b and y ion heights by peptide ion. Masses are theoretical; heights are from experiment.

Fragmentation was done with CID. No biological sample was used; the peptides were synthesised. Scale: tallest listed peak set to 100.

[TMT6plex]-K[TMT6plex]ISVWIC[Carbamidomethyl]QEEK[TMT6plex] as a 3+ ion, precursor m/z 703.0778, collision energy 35
253.16	3	y(2) 2+
294.22	3	b(1) 2+
350.76	6	b(2) 2+
376.28	29	y(1)
381.71	2	y(4) 2+
394.28	27	b(3) 2+
443.81	60	b(4) 2+
461.73	13	y(5) 2+
505.32	45	y(2)
518.27	3	y(6) 2+
536.85	92	b(5) 2+
587.43	6	b(1)
593.39	100	b(6) 2+
611.31	6	y(7) 2+
634.36	45	y(3)
660.84	11	y(8) 2+
673.41	37	b(7) 2+
737.44	45	b(8) 2+
762.42	26	y(4)
787.54	10	b(3)
801.96	31	b(9) 2+
866.48	37	b(10) 2+
886.61	19	b(4)
922.45	71	y(5)
1035.53	24	y(6)
1072.69	16	b(5)
1185.78	16	b(6)
1221.61	10	y(7)
1320.68	2	y(8)
1345.81	3	b(7)
1407.71	3	y(9)

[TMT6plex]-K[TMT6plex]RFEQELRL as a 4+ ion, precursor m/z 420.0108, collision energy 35
288.20	50	y(2)
340.55	75	b(4) 3+
364.20	50	y(8) 3+
383.24	50	b(5) 3+
401.29	75	y(3)
426.25	100	b(6) 3+
463.95	50	b(7) 3+
510.32	50	b(4) 2+

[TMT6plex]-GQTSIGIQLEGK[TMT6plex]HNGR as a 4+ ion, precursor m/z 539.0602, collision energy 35
232.14	7	y(2)
242.12	3	y(4) 2+
299.85	3	y(6) 3+
342.86	3	y(7) 3+
346.18	3	y(3)
380.55	5	y(8) 3+
415.25	7	b(2)
420.75	3	y(5) 2+
423.24	9	y(9) 3+
449.26	31	y(6) 2+
460.94	14	y(10) 3+
479.94	43	y(11) 3+
483.24	5	y(4)
513.79	55	y(7) 2+
516.30	12	b(3)
570.33	60	y(8) 2+
580.33	3	y(14) 3+
603.33	29	b(4)
623.02	2	y(15) 3+
634.36	62	y(9) 2+
641.37	5	b(14) 3+
660.37	3	b(15) 3+
690.90	12	y(10) 2+
716.41	17	b(5)
719.41	100	y(11) 2+
773.44	33	b(6)
775.95	14	y(12) 2+
819.47	3	y(13) 2+
886.52	7	b(7)
1014.58	2	b(8)

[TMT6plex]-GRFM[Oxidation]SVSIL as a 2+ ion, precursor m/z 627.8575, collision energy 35
245.19	5	y(2)
287.19	1	b(1)
332.22	6	y(3)
369.20	6	b(4) 2+
412.72	11	b(5) 2+
431.29	1	y(4)
443.29	6	b(2)
462.25	17	b(6) 2+
505.77	72	b(7) 2+
518.32	1	y(5)
562.31	100	b(8) 2+
590.36	4	b(3)
737.40	4	b(4)
824.43	1	b(5)
923.50	9	b(6)
1010.53	17	b(7)
1123.61	4	b(8)